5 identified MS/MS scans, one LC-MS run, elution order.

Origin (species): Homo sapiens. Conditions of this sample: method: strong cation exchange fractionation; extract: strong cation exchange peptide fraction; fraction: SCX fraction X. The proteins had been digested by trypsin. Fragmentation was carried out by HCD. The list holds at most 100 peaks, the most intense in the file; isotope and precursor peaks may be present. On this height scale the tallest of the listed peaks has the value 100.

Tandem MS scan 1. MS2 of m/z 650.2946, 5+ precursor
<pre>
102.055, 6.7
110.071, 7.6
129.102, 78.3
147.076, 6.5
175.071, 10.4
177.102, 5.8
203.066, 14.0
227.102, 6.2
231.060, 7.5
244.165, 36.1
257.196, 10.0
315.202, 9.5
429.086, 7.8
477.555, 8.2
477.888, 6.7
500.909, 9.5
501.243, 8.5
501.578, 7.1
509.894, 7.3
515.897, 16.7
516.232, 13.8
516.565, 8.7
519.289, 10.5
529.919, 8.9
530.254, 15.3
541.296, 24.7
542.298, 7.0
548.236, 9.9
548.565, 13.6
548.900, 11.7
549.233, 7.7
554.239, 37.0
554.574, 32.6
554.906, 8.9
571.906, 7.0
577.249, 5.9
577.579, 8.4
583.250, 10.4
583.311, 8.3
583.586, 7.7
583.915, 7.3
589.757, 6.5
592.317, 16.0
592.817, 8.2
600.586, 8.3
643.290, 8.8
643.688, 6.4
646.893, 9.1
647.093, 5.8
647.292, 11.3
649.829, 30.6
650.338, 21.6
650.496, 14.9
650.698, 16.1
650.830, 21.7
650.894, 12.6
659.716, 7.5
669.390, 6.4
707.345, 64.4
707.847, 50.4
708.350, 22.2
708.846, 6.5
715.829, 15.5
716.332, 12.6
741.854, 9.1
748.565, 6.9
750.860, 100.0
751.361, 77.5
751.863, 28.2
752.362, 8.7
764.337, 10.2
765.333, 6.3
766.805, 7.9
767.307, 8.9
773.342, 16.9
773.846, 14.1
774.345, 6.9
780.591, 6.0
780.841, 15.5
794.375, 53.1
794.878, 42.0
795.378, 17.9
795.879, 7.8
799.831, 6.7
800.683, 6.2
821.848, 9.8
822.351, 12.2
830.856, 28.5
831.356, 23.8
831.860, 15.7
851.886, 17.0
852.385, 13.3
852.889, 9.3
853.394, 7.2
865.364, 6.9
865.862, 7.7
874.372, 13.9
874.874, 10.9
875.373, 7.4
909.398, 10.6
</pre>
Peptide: KKGFEEEHKDSDDDSSDDEQEKKPEAPK [confident]
PTMs: none
Monoisotopic mass: 3246.4437 Da
Precursor error: -2.2 ppm
Bonds covered: 12 of 27
Protein match: Splicing factor 3B subunit 2 (SF3B2, Q13435)
Residues: 421-448
Neutral mass: 3246.437 Da
Peaks accounted for:
102.06  Imm-E
110.07  Imm-H
129.10  b2 2+
147.08  internal-SS-CO
175.07  internal-SS
203.07  internal-DS
227.10  internal-PE
231.06  internal-DD
244.17  y2
257.20  b2
315.20  y3
477.56  b12 3+
477.89  b12 3+ iso1
500.91  y13 3+
501.24  y13 3+ iso1
501.58  y13 3+ iso2
515.90  b13 3+
516.23  b13 3+ iso1
516.57  b13 3+ iso2
529.92  y14 3+
530.25  y14 3+ iso1
541.30  y5
542.30  y5 iso1
554.24  b14 3+
554.57  b14 3+ iso1
554.91  b14 3+ iso2
583.25  b15 3+
583.31  y10-H2O 2+
583.59  b15 3+ iso1
583.92  b15 3+ iso2
592.32  y10 2+
592.82  y10 2+ iso1
646.89  parent-NH3 5+
647.09  parent-NH3 5+ iso1
647.29  parent-NH3 5+ iso2
669.39  y6
707.35  y12 2+
707.85  y12 2+ iso1
708.35  y12 2+ iso2
708.85  y12 2+ iso3
715.83  b12 2+
716.33  b12 2+ iso1
741.85  y13-H2O 2+
750.86  y13 2+
751.36  y13 2+ iso1
751.86  y13 2+ iso2
752.36  y13 2+ iso3
764.34  b13-H2O 2+
773.34  b13 2+
773.85  b13 2+ iso1
774.35  b13 2+ iso2
794.38  y14 2+
794.88  y14 2+ iso1
795.38  y14 2+ iso2
795.88  y14 2+ iso3
800.68  y21 3+
821.85  b14-H2O 2+
822.35  b14-H2O 2+ iso1
830.86  b14 2+
831.36  b14 2+ iso1
831.86  b14 2+ iso2
851.89  y15 2+
852.39  y15 2+ iso1
852.89  y15 2+ iso2
853.39  y15 2+ iso3
865.36  b15-H2O 2+
865.86  b15-H2O 2+ iso1
874.37  b15 2+
874.87  b15 2+ iso1
875.37  b15 2+ iso2
909.40  y16 2+

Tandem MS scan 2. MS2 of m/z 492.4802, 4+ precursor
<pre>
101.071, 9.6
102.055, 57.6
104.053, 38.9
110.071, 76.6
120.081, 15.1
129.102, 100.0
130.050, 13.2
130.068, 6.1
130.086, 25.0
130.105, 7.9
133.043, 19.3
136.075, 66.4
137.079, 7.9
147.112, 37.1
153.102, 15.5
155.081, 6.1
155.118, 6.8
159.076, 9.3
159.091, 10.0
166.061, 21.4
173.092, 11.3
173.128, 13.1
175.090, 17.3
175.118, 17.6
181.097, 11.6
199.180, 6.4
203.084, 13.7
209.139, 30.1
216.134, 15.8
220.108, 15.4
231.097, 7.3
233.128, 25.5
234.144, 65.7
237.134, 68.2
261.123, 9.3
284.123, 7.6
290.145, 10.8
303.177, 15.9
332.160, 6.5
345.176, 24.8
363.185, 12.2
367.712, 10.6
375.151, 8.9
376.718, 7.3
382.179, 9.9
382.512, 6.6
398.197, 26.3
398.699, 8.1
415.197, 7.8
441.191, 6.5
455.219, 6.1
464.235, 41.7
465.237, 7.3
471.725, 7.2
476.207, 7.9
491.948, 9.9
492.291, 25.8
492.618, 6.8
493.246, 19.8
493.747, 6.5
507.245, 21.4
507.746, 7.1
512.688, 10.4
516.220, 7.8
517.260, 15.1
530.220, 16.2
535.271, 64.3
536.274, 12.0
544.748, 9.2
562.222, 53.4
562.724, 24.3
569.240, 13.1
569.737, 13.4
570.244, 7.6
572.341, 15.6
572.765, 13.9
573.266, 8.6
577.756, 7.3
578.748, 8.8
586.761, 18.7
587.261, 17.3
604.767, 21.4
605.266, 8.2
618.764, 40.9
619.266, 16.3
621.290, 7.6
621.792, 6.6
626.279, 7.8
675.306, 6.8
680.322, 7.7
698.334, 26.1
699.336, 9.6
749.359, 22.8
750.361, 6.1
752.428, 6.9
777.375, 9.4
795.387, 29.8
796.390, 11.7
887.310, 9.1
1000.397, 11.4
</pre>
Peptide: MATHQKDC[Carbamidomethyl]SLPYATESK [confident]
PTMs: carbamidomethylation on C8
Monoisotopic mass: 1965.8924 Da
Precursor error: -0.4 ppm
Bonds covered: 10 of 16
Protein match: Fibulin-1 (FBLN1, P23142)
Residues: 43-59
Neutral mass: 1965.892 Da
Peaks accounted for:
101.07  Imm-Q
102.06  Imm-E
104.05  Imm-M
110.07  Imm-H
129.10  y1-H2O
130.09  y1-NH3
133.04  Imm-C(cam)
136.08  Imm-Y
137.08  Imm-Y iso1
147.11  y1
173.09  y3-H2O 2+
175.09  a2
203.08  b2
216.13  y2-H2O
231.10  internal-TE
233.13  internal-PY-CO
234.14  y2
261.12  internal-PY
332.16  internal-PYA
345.18  y3-H2O
363.19  y3
398.20  y7 2+
398.70  y7 2+ iso1
441.19  b4
464.24  y4
465.24  y4 iso1
517.26  y5-H2O
530.22  b9 2+
535.27  y5
536.27  y5 iso1
577.76  b10-H2O 2+
586.76  b10 2+
587.26  b10 2+ iso1
626.28  b11-H2O 2+
680.32  b6-NH3
698.33  y6
699.34  y6 iso1
777.38  y7-H2O
795.39  y7
796.39  y7 iso1

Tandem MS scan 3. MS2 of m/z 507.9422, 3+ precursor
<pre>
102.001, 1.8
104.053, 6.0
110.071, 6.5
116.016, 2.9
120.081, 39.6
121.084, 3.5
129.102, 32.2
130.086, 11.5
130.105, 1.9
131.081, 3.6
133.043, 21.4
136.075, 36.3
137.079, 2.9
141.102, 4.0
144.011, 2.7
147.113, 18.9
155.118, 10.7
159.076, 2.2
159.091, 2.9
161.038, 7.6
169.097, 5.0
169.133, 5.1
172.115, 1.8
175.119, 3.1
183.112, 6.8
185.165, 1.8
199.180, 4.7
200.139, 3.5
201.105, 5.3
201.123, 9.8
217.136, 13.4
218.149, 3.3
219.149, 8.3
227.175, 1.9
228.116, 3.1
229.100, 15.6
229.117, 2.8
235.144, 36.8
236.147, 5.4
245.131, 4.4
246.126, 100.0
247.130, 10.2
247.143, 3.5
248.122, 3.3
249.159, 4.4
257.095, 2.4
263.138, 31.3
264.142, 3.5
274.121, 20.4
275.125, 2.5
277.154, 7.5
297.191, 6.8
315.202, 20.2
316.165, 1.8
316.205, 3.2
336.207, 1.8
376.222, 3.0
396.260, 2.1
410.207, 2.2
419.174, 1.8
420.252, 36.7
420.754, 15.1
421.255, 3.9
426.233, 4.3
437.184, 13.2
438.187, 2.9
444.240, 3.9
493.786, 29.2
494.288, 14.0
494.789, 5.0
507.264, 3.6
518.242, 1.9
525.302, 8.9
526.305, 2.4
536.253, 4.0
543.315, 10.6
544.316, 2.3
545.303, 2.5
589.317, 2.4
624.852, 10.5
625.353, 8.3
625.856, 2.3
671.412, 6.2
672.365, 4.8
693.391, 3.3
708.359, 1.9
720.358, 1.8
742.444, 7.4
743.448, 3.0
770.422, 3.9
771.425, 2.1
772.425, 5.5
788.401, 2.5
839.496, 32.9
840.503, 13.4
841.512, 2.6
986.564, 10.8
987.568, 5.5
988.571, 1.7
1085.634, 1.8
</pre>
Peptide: C[Carbamidomethyl]LYVFPAKVEPAK [confident]
PTMs: carbamidomethylation on C1
Monoisotopic mass: 1520.8061 Da
Precursor error: -0.9 ppm
Bonds covered: 11 of 12
Protein match: (E3-independent) E2 ubiquitin-conjugating enzyme (UBE2O, Q9C0C9)
Residues: 353-365
Neutral mass: 1520.805 Da
Peaks accounted for:
120.08  Imm-F
121.08  Imm-F iso1
129.10  y1-H2O
130.09  y1-NH3
130.11  y1-H2O iso1
133.04  a1
136.08  Imm-Y
137.08  Imm-Y iso1
141.10  internal-PA-CO
147.11  y1
169.10  internal-PA
200.14  y2-H2O
201.12  y2-NH3
218.15  y2
219.15  internal-VF-CO
229.12  internal-VE
235.14  internal-YV-CO
236.15  internal-YV-CO iso1
246.13  a2
247.13  a2 iso1
247.14  internal-VF
249.16  internal-LY-CO
263.14  internal-YV
264.14  internal-YV iso1
274.12  b2
275.13  b2 iso1
277.15  internal-LY
297.19  y3-H2O
315.20  y3
316.17  internal-FPA
316.21  y3 iso1
336.21  y6 2+
376.22  internal-LYV
396.26  internal-PAKV
410.21  internal-YVF
419.17  b3-H2O
420.25  y8 2+
420.75  y8 2+ iso1
421.26  y8 2+ iso2
426.23  y4-H2O
437.18  b3
438.19  b3 iso1
444.24  y4
493.79  y9 2+
494.29  y9 2+ iso1
494.79  y9 2+ iso2
518.24  b4-H2O
525.30  y5-H2O
526.31  y5-H2O iso1
536.25  b4
543.32  y5
544.32  y5 iso1
624.85  y11 2+
625.35  y11 2+ iso1
625.86  y11 2+ iso2
671.41  y6
742.44  y7
743.45  y7 iso1
839.50  y8
840.50  y8 iso1
841.51  y8 iso2
986.56  y9
987.57  y9 iso1
988.57  y9 iso2
1085.63  y10

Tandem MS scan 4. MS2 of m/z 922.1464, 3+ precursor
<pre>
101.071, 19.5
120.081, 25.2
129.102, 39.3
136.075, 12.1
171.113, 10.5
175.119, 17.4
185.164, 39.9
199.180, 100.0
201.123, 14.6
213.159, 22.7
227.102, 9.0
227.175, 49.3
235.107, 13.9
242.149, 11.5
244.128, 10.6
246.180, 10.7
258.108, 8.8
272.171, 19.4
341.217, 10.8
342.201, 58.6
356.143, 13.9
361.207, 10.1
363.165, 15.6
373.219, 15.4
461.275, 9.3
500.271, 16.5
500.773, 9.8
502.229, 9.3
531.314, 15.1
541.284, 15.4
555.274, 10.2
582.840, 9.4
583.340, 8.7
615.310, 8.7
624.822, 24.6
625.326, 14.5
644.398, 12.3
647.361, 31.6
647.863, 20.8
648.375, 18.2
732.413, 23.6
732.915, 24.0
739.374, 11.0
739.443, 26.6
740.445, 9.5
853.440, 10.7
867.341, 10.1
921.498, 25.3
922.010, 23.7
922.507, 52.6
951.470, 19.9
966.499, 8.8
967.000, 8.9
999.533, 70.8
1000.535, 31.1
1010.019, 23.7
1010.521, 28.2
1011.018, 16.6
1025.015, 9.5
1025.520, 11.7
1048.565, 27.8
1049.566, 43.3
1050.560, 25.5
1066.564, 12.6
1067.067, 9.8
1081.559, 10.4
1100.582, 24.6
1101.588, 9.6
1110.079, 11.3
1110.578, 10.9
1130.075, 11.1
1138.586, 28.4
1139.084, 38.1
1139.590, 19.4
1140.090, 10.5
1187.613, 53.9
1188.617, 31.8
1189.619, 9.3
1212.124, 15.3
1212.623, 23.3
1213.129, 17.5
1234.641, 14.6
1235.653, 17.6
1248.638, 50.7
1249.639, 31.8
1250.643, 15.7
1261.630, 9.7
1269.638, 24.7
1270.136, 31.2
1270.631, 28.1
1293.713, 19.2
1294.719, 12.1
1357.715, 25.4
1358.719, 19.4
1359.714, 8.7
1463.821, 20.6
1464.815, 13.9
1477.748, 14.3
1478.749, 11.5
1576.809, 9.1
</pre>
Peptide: LLDFGSLSNLQVTQPTVGMN[Deamidated]FKTPR [confident]
PTMs: deamidation on N20
Monoisotopic mass: 2763.4266 Da
Precursor error: -3.3 ppm
Bonds covered: 15 of 24
Protein match: Small ribosomal subunit protein eS17 (RPS17, P08708)
Residues: 108-132
Neutral mass: 2763.417 Da
Peaks accounted for:
101.07  Imm-Q
120.08  Imm-F
175.12  y1
199.18  a2
201.12  internal-SL
227.18  b2
242.15  internal-LQ
272.17  y2
341.22  internal-LQV
342.20  b3
373.22  y3
615.31  b6-H2O
624.82  y11 2+
625.33  y11 2+ iso1
648.38  y5
739.37  y13 2+
951.47  y8
966.50  y17 2+
967.00  y17 2+ iso1
1010.02  y18 2+
1010.52  y18 2+ iso1
1011.02  y18 2+ iso2
1066.56  y19 2+
1067.07  y19 2+ iso1
1110.08  y20 2+
1110.58  y20 2+ iso1
1130.08  y21-NH3 2+
1138.59  y21 2+
1139.08  y21 2+ iso1
1139.59  y21 2+ iso2
1140.09  y21 2+ iso3
1187.61  b22-H2O 2+
1212.12  y22 2+
1212.62  y22 2+ iso1
1213.13  y22 2+ iso2
1248.64  y11
1249.64  y11 iso1
1250.64  y11 iso2
1269.64  y23 2+
1270.14  y23 2+ iso1
1270.63  y23 2+ iso2
1477.75  y13
1478.75  y13 iso1
1576.81  y14

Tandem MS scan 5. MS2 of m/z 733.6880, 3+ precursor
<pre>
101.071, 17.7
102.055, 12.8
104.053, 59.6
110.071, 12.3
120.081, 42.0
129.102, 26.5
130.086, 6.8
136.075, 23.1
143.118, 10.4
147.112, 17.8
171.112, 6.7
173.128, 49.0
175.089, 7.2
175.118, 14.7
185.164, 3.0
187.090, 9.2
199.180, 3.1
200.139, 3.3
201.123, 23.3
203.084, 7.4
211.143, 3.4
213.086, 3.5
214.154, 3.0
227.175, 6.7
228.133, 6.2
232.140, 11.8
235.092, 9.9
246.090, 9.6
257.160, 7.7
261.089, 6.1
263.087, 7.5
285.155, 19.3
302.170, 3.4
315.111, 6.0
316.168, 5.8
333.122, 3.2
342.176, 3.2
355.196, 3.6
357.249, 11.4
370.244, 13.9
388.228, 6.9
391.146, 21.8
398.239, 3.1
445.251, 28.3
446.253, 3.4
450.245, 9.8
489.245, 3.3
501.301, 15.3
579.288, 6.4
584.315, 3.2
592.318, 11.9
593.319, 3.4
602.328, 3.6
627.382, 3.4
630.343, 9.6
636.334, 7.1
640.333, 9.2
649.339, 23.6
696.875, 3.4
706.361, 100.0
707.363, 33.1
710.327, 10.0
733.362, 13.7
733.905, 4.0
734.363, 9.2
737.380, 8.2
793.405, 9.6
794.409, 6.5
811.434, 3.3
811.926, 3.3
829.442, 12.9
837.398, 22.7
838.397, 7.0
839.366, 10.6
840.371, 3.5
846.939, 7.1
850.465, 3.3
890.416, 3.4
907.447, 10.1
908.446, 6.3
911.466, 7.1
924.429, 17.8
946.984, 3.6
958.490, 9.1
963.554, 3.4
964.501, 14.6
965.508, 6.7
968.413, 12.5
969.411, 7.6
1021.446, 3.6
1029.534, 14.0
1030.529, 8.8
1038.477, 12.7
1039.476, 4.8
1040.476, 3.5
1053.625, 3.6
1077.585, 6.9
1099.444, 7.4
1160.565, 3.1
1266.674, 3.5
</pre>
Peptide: IGGGIGFGGLEAMNSMGGFGGVGR as its M+1 isotope [fairly confident]
PTMs: none
Monoisotopic mass: 2197.0408 Da
Bonds covered: 17 of 23
Protein match: Myelin expression factor 2 (MYEF2, Q9P2K5)
Residues: 377-400
Neutral mass: 2198.042 Da (M+1 peak)
Peaks accounted for:
102.06  Imm-E
104.05  Imm-M
120.08  Imm-F
143.12  a2
171.11  b2
175.09  internal-AM-CO
175.12  y1
200.14  a3
203.08  internal-AM
228.13  b3
232.14  y2
246.09  internal-MN
257.16  a4
285.16  b4
315.11  internal-MNS-H2O
333.12  internal-MNS
370.24  a5
388.23  y4
398.24  b5
445.25  y5
446.25  y5 iso1
584.32  b7-H2O
592.32  y6
593.32  y6 iso1
602.33  b7
649.34  y7
706.36  y8
707.36  y8 iso1
837.40  y9
838.40  y9 iso1
924.43  y10
958.49  b11
1021.45  y11-NH3
1029.53  b12
1030.53  b12 iso1
1038.48  y11
1039.48  y11 iso1
1040.48  y11 iso2
1160.57  b13